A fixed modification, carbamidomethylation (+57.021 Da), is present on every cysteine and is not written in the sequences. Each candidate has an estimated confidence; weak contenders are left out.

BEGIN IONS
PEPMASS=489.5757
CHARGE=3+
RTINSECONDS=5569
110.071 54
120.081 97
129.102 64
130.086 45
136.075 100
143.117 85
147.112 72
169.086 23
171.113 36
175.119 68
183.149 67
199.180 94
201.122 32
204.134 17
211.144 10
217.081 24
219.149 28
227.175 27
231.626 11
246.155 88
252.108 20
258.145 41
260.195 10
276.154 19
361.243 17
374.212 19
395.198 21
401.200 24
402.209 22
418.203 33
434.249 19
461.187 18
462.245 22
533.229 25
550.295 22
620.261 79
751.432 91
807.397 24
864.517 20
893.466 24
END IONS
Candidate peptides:
1. AVDTLAYLSDGDAR: good, 90%
Calculated monoisotopic mass: 1465.7049 Da
Intensity explained: 36%
Bond coverage: 6 of 13
Source protein: ATPase WRNIP1 (Wrnip1, Q91XU0)
Stretches of unproven order: A1-V2, D3-L8, G11-D12
Ions assigned: 136.075 immonium Y | 246.155 y2 | 143.117 a2 | 620.261 y6 | 175.119 y1 | 258.145 a3 | 171.113 b2 | 418.203 y4 | 533.229 y5 | 401.200 DTLA internal

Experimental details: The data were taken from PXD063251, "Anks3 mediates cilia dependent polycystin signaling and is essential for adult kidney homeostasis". Sample species: Mus musculus. Sample conditions: strain: Pkd1 flox/flox; Pax8rtTA; TetOCre; material: primary kidney cell culture; extract: anti-Anks3 immunoprecipitate, 75 kDa gel band. Enzymatic digestion was performed using trypsin. Instrument of acquisition: Q Exactive Plus.